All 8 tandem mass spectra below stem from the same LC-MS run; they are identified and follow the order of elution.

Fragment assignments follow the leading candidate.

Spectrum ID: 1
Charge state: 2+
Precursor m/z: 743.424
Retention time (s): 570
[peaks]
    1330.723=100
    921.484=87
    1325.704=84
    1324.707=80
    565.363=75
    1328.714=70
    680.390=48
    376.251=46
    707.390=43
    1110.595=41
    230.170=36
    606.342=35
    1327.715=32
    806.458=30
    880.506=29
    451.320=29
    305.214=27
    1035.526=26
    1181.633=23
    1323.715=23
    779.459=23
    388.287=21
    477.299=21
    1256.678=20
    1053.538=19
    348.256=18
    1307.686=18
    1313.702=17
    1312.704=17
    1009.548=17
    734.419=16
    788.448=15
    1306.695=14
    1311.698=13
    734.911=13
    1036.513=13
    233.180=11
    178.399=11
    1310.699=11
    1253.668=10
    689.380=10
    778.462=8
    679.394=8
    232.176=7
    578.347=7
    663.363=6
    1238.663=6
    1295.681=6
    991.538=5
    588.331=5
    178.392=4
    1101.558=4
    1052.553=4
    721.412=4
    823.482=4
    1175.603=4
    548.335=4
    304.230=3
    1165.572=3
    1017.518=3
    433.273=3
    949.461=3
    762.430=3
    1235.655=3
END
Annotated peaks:
mz,ion
451.320,y1 +K[TMTpro]
565.363,y2 +N
680.390,y3 +D
779.459,y4 +V
880.506,y5 +T
1009.548,y6 +E
1110.595,y7 +T
376.251,b1 +[TMTpro]-A
477.299,b2 +T
606.342,b3 +E
707.390,b4 +T
806.458,b5 +V
921.484,b6 +D
1035.526,b7 +N
548.335,y2-NH3
663.363,y3-NH3
762.430,y4-NH3
991.538,y6-H2O
588.331,b3-H2O
689.380,b4-H2O
788.448,b5-H2O
1017.518,b7-H2O
348.256,a1
578.347,a3
679.394,a4
778.462,a5
734.419,prec-H2O++
734.911,prec-NH3++
305.214,tag ion
Possible identities:
- [TMTpro]-ATETVDNK[TMTpro]: almost certain, 99%

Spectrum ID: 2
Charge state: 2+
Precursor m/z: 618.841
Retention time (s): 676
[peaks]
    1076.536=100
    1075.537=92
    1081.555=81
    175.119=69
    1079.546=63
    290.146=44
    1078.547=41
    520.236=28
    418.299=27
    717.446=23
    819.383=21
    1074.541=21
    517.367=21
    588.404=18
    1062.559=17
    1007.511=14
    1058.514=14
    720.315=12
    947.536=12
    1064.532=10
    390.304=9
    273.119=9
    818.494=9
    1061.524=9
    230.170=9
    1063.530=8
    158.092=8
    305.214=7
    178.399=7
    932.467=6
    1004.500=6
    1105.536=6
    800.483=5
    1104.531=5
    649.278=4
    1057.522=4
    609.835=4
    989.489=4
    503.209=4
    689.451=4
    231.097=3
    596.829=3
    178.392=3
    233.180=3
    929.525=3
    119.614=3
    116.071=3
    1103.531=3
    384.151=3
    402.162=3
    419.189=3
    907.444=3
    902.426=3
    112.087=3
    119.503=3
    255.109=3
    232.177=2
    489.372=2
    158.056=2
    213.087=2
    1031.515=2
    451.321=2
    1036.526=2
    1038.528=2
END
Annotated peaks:
mz,ion
175.119,y1 +R
290.146,y2 +D
419.189,y3 +E
520.236,y4 +T
649.278,y5 +E
720.315,y6 +A
819.383,y7 +V
418.299,b1 +[TMTpro]-L
517.367,b2 +V
588.404,b3 +A
717.446,b4 +E
818.494,b5 +T
947.536,b6 +E
1062.559,b7 +D
158.092,y1-NH3
273.119,y2-NH3
402.162,y3-NH3
503.209,y4-NH3
800.483,b5-H2O
929.525,b6-H2O
390.304,a1
489.372,a2
689.451,a4
609.835,prec-H2O++
112.087,imm(R-NH3)
305.214,tag ion
Possible identities:
- [TMTpro]-LVAETEDR: almost certain, 99%

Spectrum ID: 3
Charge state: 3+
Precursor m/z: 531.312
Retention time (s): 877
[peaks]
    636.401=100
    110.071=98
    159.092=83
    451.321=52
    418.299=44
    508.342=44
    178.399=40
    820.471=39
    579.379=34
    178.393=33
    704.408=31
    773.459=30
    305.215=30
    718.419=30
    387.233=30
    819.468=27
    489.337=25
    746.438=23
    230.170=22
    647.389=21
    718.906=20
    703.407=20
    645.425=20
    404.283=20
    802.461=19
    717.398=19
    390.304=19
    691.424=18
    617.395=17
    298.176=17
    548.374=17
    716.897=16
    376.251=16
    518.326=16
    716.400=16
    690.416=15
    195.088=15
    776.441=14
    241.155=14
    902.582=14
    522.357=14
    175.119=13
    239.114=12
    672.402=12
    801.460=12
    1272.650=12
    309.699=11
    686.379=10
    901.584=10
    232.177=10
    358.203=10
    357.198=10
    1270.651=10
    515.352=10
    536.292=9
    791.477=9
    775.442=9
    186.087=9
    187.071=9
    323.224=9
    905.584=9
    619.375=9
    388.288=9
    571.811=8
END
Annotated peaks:
mz,ion
451.321,y1 +K[TMTpro]
522.357,y2 +A
579.379,y3 +G
636.401,y4 +G
773.459,y5 +H
387.233,y5++
418.299,b1 +[TMTpro]-I
718.419,b3 +NW
819.468,b4 +T
619.375,y4-NH3
801.460,b4-H2O
390.304,a1
791.477,a4
186.087,int(GGA)
195.088,int(HG)
239.114,int(TH)
110.071,imm(H)
159.092,imm(W)
305.215,tag ion
Possible identities:
- [TMTpro]-INWTHGGAK[TMTpro]: almost certain, 99%

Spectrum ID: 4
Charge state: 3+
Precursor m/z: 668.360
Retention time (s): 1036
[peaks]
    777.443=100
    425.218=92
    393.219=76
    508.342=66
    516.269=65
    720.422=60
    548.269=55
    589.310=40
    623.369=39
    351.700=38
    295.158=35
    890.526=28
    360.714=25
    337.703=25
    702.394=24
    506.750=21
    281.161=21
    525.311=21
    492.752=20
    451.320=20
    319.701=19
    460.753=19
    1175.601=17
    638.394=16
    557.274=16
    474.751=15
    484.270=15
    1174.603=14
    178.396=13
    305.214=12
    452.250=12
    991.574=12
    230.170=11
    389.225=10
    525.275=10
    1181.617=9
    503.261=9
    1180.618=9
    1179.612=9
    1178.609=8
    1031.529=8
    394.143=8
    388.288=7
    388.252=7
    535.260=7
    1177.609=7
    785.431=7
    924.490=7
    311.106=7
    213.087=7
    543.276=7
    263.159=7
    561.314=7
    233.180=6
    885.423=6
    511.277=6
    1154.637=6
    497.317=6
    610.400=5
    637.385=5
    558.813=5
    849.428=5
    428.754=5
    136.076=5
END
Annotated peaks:
mz,ion
451.320,y1 +K[TMTpro]
508.342,y2 +G
623.369,y3 +D
720.422,y4 +P
360.714,y4++
777.443,y5 +G
389.225,y5++
890.526,y6 +L
991.574,y7 +T
1154.637,y8 +Y
452.250,b1 +[TMTpro]-M[Oxidation]
589.310,b2 +H
295.158,b2++
702.394,b3 +L
351.700,b3++
849.428,b4 +M[Oxidation]
425.218,b4++
506.750,b5++ +Y
557.274,b6++ +T
525.311,b2-CH4SO
638.394,b3-CH4SO
785.431,b4-CH4SO
548.269,b6-H2O++
561.314,a2
213.087,int(PD)
311.106,int(M[Oxidation]Y)
136.076,imm(Y)
305.214,tag ion
Possible identities:
- [TMTpro]-M[Oxidation]HLM[Oxidation]YTLGPDGK[TMTpro]: almost certain, 99%

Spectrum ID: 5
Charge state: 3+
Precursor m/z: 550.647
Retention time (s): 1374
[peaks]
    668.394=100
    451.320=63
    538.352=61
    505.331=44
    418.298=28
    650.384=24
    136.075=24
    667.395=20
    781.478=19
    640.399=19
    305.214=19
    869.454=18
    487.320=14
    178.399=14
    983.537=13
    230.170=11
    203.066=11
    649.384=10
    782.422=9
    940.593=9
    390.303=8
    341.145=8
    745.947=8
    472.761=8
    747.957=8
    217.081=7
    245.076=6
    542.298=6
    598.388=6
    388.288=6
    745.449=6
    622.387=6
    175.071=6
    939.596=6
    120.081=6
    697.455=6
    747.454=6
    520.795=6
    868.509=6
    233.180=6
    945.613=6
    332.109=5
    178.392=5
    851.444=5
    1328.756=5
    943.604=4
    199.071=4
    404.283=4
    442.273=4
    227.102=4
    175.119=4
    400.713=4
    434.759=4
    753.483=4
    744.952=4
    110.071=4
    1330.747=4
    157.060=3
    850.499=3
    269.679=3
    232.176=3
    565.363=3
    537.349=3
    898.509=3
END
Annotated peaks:
mz,ion
451.320,y1 +K[TMTpro]
538.352,y2 +S
269.679,y2++
667.395,y3 +E
782.422,y4 +D
869.454,y5 +S
418.298,b1 +[TMTpro]-I
505.331,b2 +S
668.394,b3 +Y
781.478,b4 +I
868.509,b5 +S
983.537,b6 +D
649.384,y3-H2O
851.444,y5-H2O
487.320,b2-H2O
650.384,b3-H2O
850.499,b5-H2O
390.303,a1
640.399,a3
753.483,a4
175.071,int(SD-CO)
199.071,int(ES-H2O)
203.066,int(SD)
217.081,int(ES)
245.076,int(DE)
332.109,int(SDE)
136.075,imm(Y)
305.214,tag ion
Possible identities:
- [TMTpro]-ISYISDESK[TMTpro]: almost certain, 99%

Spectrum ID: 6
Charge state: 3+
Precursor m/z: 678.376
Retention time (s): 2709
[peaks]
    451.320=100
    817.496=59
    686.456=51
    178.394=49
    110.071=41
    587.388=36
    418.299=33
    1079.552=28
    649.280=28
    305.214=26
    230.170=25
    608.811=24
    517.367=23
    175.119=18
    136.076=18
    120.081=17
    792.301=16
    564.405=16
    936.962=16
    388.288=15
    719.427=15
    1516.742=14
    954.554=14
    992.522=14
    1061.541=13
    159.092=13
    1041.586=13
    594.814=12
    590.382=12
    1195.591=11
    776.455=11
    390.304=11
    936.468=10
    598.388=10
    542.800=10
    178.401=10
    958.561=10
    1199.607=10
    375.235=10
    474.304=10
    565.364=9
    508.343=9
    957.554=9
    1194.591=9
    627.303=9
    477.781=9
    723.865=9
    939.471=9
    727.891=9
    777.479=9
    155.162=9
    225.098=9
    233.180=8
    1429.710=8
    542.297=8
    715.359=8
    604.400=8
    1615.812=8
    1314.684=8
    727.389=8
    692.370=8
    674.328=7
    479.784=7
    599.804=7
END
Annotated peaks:
mz,ion
175.119,y1 +R
375.235,y3 +SL
474.304,y4 +V
587.388,y5 +L
686.456,y6 +V
817.496,y7 +M
954.554,y8 +H
477.781,y8++
1041.586,y9 +S
1314.684,y12 +GTD
1429.710,y13 +D
715.359,y13++
1516.742,y14 +S
1615.812,y15 +V
418.299,b1 +[TMTpro]-L
517.367,b2 +V
604.400,b3 +S
719.427,b4 +D
776.455,b5 +G
992.522,b7 +TD
1079.552,b8 +S
608.811,b9++ +H
674.328,b10++ +M
723.865,b11++ +V
1061.541,b8-H2O
599.804,b9-H2O++
390.304,a1
225.098,int(SH)
110.071,imm(H)
305.214,tag ion
Possible identities:
- [TMTpro]-LVSDGTDSHMVLVSLR: almost certain, 99%

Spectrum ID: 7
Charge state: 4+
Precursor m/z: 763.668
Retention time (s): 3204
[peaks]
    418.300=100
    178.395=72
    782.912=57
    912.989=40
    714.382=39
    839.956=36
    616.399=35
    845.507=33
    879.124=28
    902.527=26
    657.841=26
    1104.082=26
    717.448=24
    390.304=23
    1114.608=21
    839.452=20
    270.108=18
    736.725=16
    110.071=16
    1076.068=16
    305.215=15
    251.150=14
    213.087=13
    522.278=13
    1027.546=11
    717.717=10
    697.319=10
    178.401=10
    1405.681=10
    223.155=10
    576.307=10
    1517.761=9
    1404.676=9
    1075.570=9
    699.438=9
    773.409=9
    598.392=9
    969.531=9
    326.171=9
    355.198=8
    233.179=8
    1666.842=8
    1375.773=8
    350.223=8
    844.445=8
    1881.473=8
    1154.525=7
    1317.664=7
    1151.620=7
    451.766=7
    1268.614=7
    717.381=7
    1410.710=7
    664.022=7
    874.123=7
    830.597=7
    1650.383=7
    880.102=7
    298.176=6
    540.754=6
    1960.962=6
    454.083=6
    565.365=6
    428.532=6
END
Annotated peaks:
mz,ion
565.365,y2 +NK[TMTpro]
1151.620,y7
576.307,y7++
657.841,y8++ +Y
714.382,y9++ +L
782.912,y10++ +H
522.278,y10+++
839.452,y11++ +L
912.989,y12++ +F
969.531,y13++ +I
1075.570,y15++ +PD
717.381,y15+++
1104.082,y16++ +G
418.300,b1 +[TMTpro]-I
616.399,b3 +PT
717.448,b4 +T
845.507,b5 +Q
902.527,b6 +G
1114.608,b8 +PD
598.392,b3-H2O
699.438,b4-H2O
390.304,a1
213.087,int(PD)
223.155,int(LH-CO)
251.150,int(LH)
270.108,int(GPD)
326.171,int(PDI)
110.071,imm(H)
305.215,tag ion
717.717,y15+++ iso1
839.956,y11++ iso1
1076.068,y15++ iso1
Possible identities:
- [TMTpro]-IPTTQGPDIFLHLYSNNRDNK[TMTpro]: almost certain, 99%

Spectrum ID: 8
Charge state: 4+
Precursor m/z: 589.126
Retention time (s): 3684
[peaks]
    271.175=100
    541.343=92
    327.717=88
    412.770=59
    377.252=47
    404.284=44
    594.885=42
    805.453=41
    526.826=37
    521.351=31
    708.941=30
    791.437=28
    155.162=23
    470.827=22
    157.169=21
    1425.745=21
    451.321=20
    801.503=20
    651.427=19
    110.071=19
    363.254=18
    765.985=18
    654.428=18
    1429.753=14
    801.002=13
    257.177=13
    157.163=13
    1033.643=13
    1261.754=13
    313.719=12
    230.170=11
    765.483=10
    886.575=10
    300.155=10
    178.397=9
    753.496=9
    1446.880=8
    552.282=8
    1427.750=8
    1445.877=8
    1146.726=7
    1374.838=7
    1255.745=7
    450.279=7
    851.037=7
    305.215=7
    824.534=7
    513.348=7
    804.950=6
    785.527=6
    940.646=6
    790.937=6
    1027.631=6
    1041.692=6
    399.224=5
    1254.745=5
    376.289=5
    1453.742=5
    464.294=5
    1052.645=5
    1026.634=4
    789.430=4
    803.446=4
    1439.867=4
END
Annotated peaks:
mz,ion
451.321,y1 +K[TMTpro]
940.646,y3 +GK[TMTpro]
470.827,y3++
1041.692,y4 +T
521.351,y4++
594.885,y5++ +F
651.427,y6++ +I
708.941,y7++ +D
765.483,y8++ +I
801.002,y9++ +A
404.284,b1 +[TMTpro]-V
541.343,b2 +H
271.175,b2++
654.428,b3 +L
327.717,b3++
753.496,b4 +V
377.252,b4++
824.534,b5 +A
412.770,b5++
1052.645,b7 +ID
526.826,b7++
376.289,a1
513.348,a2
300.155,int(AID)
399.224,int(VAID)
110.071,imm(H)
305.215,tag ion
765.985,y8++ iso1
801.503,y9++ iso1
Possible identities:
- [TMTpro]-VHLVAIDIFTGK[TMTpro]K[TMTpro]: almost certain, 99%

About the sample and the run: Organism of origin: Saccharomyces cerevisiae. Sample conditions: strain: W303; material: cells; genotype: wild type; medium: YEPD (yeast extract, peptone, glucose); method: TMT isobaric labelling. Proteins were cut into peptides with trypsin. The technique used to fragment the peptides was HCD.